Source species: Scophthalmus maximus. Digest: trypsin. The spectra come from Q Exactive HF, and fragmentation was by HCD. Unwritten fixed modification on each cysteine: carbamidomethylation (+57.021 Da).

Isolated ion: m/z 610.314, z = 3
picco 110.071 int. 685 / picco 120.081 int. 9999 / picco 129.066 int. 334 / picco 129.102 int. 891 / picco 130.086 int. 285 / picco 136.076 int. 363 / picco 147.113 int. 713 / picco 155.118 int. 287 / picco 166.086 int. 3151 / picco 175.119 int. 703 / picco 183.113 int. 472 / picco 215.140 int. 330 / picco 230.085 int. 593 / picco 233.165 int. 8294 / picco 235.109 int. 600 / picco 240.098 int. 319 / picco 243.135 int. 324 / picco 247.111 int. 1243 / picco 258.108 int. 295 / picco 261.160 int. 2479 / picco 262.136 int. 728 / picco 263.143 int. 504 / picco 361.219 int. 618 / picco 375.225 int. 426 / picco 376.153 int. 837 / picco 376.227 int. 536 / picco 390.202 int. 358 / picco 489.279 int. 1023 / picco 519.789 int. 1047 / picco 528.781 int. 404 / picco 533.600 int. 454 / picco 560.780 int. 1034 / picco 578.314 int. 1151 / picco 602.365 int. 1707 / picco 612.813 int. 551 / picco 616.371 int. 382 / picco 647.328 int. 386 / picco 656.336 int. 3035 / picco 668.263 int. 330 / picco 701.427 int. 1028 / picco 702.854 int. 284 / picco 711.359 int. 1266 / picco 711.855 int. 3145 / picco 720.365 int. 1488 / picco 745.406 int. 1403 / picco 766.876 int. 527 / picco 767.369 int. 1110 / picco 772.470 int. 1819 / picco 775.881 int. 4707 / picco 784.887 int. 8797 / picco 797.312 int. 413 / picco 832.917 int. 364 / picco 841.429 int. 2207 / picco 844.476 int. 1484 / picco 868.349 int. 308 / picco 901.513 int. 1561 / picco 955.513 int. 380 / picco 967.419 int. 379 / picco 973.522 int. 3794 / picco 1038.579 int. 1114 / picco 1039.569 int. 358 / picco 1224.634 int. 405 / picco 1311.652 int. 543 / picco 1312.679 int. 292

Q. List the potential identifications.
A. FLEQSGEHEAVLQSVR, 99%

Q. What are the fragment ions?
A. 120.081 [F immonium] | 784.887 [y14(2+)] | 233.165 [a2] | 775.881 [y14-H2O(2+)] | 711.855 [y13-NH3(2+)] | 656.336 [y12(2+)] | 261.160 [b2] | 841.429 [y15(2+)] | 772.470 [y7] | 602.365 [y5] | 901.513 [y8] | 720.365 [y13(2+)] | 711.359 [y13-H2O(2+)] | 1038.579 [y9] | 519.789 [y9(2+)] | 701.427 [y6] | 489.279 [y4] | 175.119 [y1] | 110.071 [H immonium] | 361.219 [y3] | 612.813 [y11(2+)] | 1311.652 [y12] | 1224.634 [y11] | 647.328 [y12-H2O(2+)] | 832.917 [y15-NH3(2+)] | 390.202 [b3] | 215.140 [int(LE-CO)] | 243.135 [int(LE)] | 240.098 [int(EQ-H2O)] | 258.108 [int(EQ)]